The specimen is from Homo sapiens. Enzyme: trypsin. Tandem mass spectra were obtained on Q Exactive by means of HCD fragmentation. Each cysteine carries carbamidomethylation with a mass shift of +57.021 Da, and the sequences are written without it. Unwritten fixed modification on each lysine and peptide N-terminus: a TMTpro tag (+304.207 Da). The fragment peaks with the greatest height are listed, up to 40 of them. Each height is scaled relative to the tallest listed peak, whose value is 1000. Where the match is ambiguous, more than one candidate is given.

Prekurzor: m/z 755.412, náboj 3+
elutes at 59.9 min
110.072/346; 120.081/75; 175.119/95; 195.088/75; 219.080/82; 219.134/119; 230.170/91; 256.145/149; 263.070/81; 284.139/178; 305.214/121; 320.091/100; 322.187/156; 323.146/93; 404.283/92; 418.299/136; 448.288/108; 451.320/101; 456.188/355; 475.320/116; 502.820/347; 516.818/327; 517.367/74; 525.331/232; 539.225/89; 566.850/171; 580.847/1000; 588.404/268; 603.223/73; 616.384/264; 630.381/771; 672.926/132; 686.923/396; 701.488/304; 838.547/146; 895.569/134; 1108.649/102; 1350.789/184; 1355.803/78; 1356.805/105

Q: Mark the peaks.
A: {"b8++": 580.847, "b9++": 630.381, "b10++": 686.923, "internal-PWGD": 456.188, "imm. H": 110.072, "b7++": 516.818, "b4": 701.488, "b3": 588.404, "internal-PW": 284.139, "internal-PW-CO": 256.145, "b5": 838.547, "b1": 418.299, "b6": 895.569, "intact tag": 305.214, "y2": 219.134, "b2": 475.320, "b6++": 448.288, "b10-NH3 13C": 1356.805, "internal-GDM[+15.9949]": 320.091, "internal-GHQ": 323.146, "internal-M[+15.9949]A": 219.080, "internal-DM[+15.9949]": 263.070, "b10-NH3": 1355.803, "internal-HG": 195.088, "internal-PWGDM[+15.9949]": 603.223}

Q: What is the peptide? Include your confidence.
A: IGLIHGHQVIPWGDM[+15.9949]ASL
Probability: 85%
Could also be: IGLIHGHQVIPW[+15.9949]GDMASL 15%
The fragments leave the site open.

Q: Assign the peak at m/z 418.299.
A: It is b1 at m/z 418.299: the first residue (I), charge 1+.

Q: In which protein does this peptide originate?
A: Vacuolar protein sorting-associated protein 29 (VPS29, Q9UBQ0), residues 82 to 99.

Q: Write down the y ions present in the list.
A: y2.

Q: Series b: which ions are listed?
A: b1, b2, b3, b4, b5, b6, b7, b8, b9 and b10.